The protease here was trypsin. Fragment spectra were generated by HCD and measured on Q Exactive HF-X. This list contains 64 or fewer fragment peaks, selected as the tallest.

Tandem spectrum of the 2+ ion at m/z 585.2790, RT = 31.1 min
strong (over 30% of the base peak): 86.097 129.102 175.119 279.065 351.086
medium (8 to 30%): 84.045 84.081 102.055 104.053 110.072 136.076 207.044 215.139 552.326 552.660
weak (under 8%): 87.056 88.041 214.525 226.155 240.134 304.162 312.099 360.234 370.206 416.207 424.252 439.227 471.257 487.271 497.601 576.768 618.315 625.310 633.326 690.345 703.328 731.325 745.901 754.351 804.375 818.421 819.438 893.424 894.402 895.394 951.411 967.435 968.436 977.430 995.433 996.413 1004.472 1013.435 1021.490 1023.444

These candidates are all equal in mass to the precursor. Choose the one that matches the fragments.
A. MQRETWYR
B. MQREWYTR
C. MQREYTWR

(B)

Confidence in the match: very strong, 99%
Ions assigned:
- y1, 175.12
- imm. Y, 136.08
- imm. M, 104.05
- imm. E, 102.06
- imm. E-H2O, 84.05
- prec-NH3^2, 576.77
- y5, 754.35
- y4, 625.31
- y6-NH3, 893.42
- b6, 894.40
- b5, 731.33
- b7, 995.43
- y3, 439.23
- b3, 416.21
- y7-NH3, 1021.49
- b7-H2O, 977.43